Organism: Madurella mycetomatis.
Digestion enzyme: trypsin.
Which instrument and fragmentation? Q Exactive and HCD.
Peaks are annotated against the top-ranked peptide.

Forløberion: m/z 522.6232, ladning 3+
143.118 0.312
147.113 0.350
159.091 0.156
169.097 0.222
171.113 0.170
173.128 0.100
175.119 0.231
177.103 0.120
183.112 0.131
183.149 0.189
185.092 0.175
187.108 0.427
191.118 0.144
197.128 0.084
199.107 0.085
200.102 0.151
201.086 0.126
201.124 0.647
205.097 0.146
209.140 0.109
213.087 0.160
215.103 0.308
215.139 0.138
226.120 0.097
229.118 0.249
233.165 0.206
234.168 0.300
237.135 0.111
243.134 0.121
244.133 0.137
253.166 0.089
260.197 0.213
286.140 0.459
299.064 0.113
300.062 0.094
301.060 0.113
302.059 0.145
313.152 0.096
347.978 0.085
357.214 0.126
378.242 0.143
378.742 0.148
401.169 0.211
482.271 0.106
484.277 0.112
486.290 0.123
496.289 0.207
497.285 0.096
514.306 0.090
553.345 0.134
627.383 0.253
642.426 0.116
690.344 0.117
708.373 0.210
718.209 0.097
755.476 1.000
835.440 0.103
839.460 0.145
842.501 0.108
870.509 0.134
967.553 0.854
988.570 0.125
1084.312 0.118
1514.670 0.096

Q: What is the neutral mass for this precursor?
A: Subtract 1.00728 from the m/z and multiply the result by 3: 1564.848 Da.

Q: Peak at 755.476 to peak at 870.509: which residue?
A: The gap amounts to 115.033; the matching residue is aspartate (D) at residue mass 115.027.

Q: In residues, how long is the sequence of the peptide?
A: 14 residues long.

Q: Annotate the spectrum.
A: 147.113 -> y1, 260.197 -> y2, 486.290 -> y4, 755.476 -> y6, 378.242 -> y6²⁺, 870.509 -> y7, 967.553 -> y8, 484.277 -> y8²⁺, 215.103 -> b2, 187.108 -> a2, 286.140 -> int(DLG), 401.169 -> int(DLGD), 482.271 -> int(PDIR), 496.289 -> int(IRPE)

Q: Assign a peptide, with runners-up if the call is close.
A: VDLGDVPDIRPELK (prob. 0.99)

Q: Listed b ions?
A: b2.

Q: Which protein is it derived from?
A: Vacuolar protein sorting-associated protein 45 (MMYC01_207137, A0A175VUL7), residues 260 to 273.

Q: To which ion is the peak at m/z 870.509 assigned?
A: For m/z 870.509, the assignment is y7: the last 7 residues (DIRPELK), charge 1+.